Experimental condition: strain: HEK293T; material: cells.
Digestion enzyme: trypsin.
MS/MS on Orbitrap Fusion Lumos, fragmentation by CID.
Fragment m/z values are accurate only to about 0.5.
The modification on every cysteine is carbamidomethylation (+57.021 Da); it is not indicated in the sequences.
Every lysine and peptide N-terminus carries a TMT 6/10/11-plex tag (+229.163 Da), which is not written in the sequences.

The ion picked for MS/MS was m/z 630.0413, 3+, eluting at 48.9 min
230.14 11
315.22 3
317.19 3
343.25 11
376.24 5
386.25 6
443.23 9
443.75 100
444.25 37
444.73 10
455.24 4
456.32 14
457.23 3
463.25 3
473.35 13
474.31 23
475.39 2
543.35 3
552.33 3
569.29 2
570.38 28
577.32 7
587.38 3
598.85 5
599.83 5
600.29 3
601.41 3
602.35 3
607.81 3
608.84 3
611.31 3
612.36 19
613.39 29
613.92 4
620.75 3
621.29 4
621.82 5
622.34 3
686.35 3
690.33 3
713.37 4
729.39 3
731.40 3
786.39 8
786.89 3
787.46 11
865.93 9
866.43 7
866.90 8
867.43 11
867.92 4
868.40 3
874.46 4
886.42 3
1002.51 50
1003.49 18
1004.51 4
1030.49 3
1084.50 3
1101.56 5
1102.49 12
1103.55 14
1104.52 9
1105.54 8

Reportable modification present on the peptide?
None to report.

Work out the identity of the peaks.
- 376.24: y1
- 463.25: y2
- 577.32: y3
- 690.33: y4
- 1002.51: y7
- 317.19: b1
- 886.42: b4
- 443.75: b4++
- 713.37: b9++
- 1003.49: y7 13C

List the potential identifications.
1) SPKDPSQLNSK - 0.99